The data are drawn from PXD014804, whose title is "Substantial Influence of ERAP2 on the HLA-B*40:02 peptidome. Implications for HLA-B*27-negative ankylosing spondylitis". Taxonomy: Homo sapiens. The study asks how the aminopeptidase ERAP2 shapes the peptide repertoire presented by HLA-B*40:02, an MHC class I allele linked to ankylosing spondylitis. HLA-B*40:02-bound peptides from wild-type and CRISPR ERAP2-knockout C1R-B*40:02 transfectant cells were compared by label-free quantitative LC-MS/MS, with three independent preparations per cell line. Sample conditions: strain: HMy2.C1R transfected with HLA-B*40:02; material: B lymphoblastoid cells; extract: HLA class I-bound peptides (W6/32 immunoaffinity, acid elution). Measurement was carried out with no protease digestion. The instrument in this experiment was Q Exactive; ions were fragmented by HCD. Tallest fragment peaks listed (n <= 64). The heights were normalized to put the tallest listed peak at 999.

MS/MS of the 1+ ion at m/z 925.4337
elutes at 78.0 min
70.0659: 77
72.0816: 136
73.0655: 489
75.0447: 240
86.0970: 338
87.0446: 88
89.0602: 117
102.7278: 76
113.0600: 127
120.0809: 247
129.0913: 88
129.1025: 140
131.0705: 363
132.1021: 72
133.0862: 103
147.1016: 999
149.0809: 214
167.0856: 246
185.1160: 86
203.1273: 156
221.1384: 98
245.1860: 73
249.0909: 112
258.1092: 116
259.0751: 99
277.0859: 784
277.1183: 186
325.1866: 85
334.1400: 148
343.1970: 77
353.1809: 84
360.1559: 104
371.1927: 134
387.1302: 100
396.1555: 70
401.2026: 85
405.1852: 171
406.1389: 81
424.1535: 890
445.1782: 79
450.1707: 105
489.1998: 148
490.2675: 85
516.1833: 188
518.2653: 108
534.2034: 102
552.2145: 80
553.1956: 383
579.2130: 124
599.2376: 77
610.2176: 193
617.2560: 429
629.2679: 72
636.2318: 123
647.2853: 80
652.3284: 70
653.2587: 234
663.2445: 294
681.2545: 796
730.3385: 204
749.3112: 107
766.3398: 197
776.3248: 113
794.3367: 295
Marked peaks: {"y1 +I": 132.1021, "y2 +I": 245.1860, "b2 +M[Oxidation]E": 277.0859, "b3 +F": 424.1535, "b4 +E": 553.1956, "b5 +G": 610.2176, "b6 +A": 681.2545, "b7 +I": 794.3367, "b3-CH4SO": 360.1559, "b4-CH4SO": 489.1998, "b6-CH4SO": 617.2560, "b6-H2O": 663.2445, "b7-CH4SO": 730.3385, "b7-H2O": 776.3248, "a2": 249.0909, "a3": 396.1555, "a6": 653.2587, "a7": 766.3398, "internal EGA": 258.1092, "internal FEG": 334.1400, "internal EGAI": 371.1927, "imm(L/I)": 86.0970, "imm(F)": 120.0809}
Candidate peptides:
  M[Oxidation]EFEGAII (confidence 0.99)
Modified residues: oxidation on M1; Chemical formula: C41H64N8O14S; Calculated mass: 924.4263 Da; Bonds covered: 6 of 7; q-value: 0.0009; Protein match: Protein transport protein Sec61 subunit alpha isoform 1 (SEC61A1, P61619); Location: 207-214; Measured neutral mass: 924.426 Da; Order taken from the database: M1-E2